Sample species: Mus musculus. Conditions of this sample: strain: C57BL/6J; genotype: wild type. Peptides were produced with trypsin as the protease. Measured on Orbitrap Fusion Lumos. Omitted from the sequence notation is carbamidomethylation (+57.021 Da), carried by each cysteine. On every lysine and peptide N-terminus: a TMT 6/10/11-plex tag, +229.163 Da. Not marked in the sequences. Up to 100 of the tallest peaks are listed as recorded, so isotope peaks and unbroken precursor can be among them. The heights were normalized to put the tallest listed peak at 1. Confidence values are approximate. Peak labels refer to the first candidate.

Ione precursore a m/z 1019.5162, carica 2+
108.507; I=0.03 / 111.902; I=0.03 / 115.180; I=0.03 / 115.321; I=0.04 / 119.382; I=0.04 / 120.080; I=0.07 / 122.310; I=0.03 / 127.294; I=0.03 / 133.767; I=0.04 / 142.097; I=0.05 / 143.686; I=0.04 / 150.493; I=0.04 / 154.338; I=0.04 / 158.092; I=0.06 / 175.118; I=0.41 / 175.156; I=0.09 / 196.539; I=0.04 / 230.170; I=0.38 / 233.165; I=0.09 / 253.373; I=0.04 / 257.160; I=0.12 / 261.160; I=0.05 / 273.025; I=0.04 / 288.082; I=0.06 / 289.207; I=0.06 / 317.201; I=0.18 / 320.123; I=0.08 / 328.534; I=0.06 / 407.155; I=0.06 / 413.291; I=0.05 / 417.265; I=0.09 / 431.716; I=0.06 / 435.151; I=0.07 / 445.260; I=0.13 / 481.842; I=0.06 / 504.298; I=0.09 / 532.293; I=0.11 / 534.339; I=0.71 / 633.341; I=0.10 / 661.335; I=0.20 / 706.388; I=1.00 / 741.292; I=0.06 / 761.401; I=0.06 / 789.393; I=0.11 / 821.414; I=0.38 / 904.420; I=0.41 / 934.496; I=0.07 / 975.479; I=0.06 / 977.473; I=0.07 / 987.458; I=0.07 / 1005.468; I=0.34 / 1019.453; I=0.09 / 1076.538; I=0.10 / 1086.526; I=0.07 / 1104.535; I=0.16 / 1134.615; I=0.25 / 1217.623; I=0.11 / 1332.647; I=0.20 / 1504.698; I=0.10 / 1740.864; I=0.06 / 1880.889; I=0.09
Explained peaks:
y1 +R	175.118
y4 +FIV	534.339
y6 +GD	706.388
y7 +N(+0.98)	821.414
y8 +L	934.496
y10 +TV	1134.615
b1 +S	317.201
b2 +Q	445.260
b3 +S	532.293
b4 +E	661.335
b5 +Q	789.393
b6 +D	904.420
b7 +T	1005.468
b8 +V	1104.535
b9 +L	1217.623
b10 +N(+0.98)	1332.647
b12 +GD	1504.698
y1-NH3	158.092
y2-NH3	257.160
b7-H2O	987.458
b8-H2O	1086.526
a1	289.207
a2	417.265
a3	504.298
a4	633.341
a5	761.401
a7	977.473
a8	1076.538
internal FI-CO	233.165
internal FI	261.160
internal N(+0.98)GD	288.082
internal GDF	320.123
internal N(+0.98)GDF	435.151
F immonium	120.080
cleaved tag	230.170
Best candidate: SQSEQDTVLN(+0.98)GDFIVR
Confidence: 99%
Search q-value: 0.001
From protein: Inter alpha-trypsin inhibitor, heavy chain 4 (Itih4, A6X935)
Residues: 225-240
Order not shown by the fragments: G11-D12, F13-V15